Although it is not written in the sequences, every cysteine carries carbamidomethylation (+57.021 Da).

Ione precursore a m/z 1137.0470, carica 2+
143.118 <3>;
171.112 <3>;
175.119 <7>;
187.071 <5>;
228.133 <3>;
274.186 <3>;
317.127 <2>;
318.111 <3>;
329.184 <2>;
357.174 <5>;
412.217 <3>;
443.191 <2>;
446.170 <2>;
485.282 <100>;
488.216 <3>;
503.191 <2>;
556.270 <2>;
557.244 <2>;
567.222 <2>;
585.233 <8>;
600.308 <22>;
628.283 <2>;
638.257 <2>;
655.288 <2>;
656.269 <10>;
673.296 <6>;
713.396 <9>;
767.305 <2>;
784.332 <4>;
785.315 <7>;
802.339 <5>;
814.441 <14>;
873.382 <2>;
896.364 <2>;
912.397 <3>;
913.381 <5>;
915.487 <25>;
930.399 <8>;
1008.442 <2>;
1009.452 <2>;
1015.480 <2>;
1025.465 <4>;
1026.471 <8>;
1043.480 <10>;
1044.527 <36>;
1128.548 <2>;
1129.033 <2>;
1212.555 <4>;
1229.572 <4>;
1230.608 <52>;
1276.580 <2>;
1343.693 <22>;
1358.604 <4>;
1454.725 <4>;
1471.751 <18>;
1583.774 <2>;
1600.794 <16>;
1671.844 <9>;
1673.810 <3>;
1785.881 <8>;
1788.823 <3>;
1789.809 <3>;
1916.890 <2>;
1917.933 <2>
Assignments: 175.12 (y(1)); 274.19 (y(2)); 485.28 (y(4)); 600.31 (y(5)); 713.40 (y(6)); 814.44 (y(7)); 915.49 (y(8)); 1044.53 (y(9)); 1230.61 (y(10)); 1343.69 (y(11)); 1471.75 (y(12)); 1600.79 (y(13)); 1671.84 (y(14)); 1785.88 (y(15)); 171.11 (b(2)); 228.13 (b(3)); 357.17 (b(4)); 488.22 (b(5)); 673.30 (b(7)); 802.34 (b(8)); 930.40 (b(9)); 1043.48 (b(10)); 1358.60 (b(12)); 1788.82 (b(16)); 1454.73 (y(12)-NH3); 1583.77 (y(13)-NH3); 585.23 (b(6)-NH3); 655.29 (b(7)-H2O); 656.27 (b(7)-NH3); 784.33 (b(8)-H2O); 785.32 (b(8)-NH3); 1025.47 (b(10)-H2O); 143.12 (a(2)); 1015.48 (a(10)); 187.07 (internal GE); 317.13 (internal MNA); 318.11 (internal GEM); 443.19 (internal NAEQ); 446.17 (internal EMNA)
Peptide call: GLGEMNAEQLWETTLDPNVR (99%)
Mods: none
Calculated monoisotopic mass: 2272.0794 Da
Intensity explained: 87%
Bond coverage: 17 of 19
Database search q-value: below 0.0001
Precursor neutral mass: 2272.079 Da

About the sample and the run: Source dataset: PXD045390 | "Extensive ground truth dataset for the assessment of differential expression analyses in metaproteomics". The enzyme used for digestion was trypsin. Measured on Orbitrap Exploris 480 (HCD).